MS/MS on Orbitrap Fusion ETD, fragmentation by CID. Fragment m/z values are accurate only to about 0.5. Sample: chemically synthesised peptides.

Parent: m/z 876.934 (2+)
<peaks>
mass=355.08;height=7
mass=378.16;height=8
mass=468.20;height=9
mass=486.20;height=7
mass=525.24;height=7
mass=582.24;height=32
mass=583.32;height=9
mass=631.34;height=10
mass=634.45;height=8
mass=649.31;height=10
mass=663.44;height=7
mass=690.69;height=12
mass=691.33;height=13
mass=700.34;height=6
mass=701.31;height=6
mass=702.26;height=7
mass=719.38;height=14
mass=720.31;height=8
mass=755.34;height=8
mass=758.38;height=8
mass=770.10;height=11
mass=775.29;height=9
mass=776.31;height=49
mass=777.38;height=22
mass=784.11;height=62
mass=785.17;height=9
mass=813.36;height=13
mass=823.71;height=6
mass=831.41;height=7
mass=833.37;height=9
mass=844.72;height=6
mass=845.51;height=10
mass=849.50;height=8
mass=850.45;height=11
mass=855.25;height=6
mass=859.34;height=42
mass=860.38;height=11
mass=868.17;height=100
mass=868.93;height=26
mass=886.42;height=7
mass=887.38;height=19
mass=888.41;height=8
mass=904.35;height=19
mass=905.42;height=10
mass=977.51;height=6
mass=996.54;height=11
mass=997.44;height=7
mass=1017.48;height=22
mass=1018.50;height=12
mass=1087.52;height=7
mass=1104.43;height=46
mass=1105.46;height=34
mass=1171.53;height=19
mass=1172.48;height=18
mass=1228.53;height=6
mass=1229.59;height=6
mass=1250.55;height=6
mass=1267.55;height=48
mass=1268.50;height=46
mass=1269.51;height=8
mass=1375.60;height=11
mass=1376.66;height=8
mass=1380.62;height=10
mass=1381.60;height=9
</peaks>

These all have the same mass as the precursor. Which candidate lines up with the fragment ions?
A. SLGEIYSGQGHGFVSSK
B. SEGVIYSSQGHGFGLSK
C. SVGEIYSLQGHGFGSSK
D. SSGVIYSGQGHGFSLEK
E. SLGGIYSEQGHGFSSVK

The answer is SVGEIYSLQGHGFGSSK, option C.

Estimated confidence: 0.99
Explained peaks: 355.08 -> b4-H2O; 378.16 -> y4; 468.20 -> b5-H2O; 486.20 -> b5; 525.24 -> y5; 582.24 -> y6; 583.32 -> y6 iso1; 631.34 -> b6-H2O; 634.45 -> y12²⁺; 649.31 -> b6; 691.33 -> y13²⁺; 702.26 -> y7-NH3; 719.38 -> y7; 720.31 -> y7 iso1; 755.34 -> y14²⁺; 758.38 -> y8-H2O; 776.31 -> y8; 777.38 -> y8 iso1; 784.11 -> y15²⁺; 831.41 -> b8-H2O; 833.37 -> y16²⁺; 849.50 -> b8; 868.17 -> precursor-H2O²⁺; 886.42 -> y9-H2O; 887.38 -> y9-NH3; 888.41 -> y9-NH3 iso1; 904.35 -> y9; 905.42 -> y9 iso1; 977.51 -> b9; 1017.48 -> y10; 1018.50 -> y10 iso1; 1087.52 -> y11-NH3; 1104.43 -> y11; 1105.46 -> y11 iso1; 1171.53 -> b11; 1228.53 -> b12; 1250.55 -> y12-NH3; 1267.55 -> y12; 1268.50 -> y12 iso1; 1375.60 -> b13; 1376.66 -> b13 iso1; 1380.62 -> y13; 1381.60 -> y13 iso1